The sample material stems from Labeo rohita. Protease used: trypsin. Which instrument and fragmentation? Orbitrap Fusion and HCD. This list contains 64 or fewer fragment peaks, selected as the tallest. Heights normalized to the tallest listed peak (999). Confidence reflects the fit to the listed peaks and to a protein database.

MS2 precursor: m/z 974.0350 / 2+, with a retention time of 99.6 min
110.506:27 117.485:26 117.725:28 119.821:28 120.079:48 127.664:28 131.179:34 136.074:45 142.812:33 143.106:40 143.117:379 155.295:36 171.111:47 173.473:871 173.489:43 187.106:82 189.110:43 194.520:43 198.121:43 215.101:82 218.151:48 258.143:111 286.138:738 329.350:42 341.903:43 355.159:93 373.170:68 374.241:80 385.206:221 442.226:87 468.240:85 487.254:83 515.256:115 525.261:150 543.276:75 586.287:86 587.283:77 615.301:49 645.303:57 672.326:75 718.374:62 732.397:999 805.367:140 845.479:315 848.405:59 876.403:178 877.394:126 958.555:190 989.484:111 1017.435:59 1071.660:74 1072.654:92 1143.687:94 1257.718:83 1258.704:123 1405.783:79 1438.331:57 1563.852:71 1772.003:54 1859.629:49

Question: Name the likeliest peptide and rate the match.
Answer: [Carbamidomethyl]-IDVGTFDALIIPGGFGVAK
Confidence in the match: probable

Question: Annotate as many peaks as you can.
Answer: 120.079 is immonium F, 143.117 is a(1), 171.111 is b(1), 187.106 is int. DV-28, 215.101 is int. DV, 218.151 is y(2), 258.143 is a(2), 286.138 is b(2), 373.170 is int. DVGT, 374.241 is y(4), 385.206 is b(3), 442.226 is b(4), 515.256 is int. PGGFGV, 525.261 is b(5)-18, 543.276 is b(5), 672.326 is b(6)-18, 732.397 is y(8), 805.367 is b(7), 845.479 is y(9), 848.405 is a(8), 876.403 is b(8), 958.555 is y(10), 989.484 is b(9), 1071.660 is y(11), 1072.654 is y(11) 13C, 1257.718 is y(13)

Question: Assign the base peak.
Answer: It is y(8) at m/z 732.397: the last 8 residues (PGGFGVAK), charge 1+.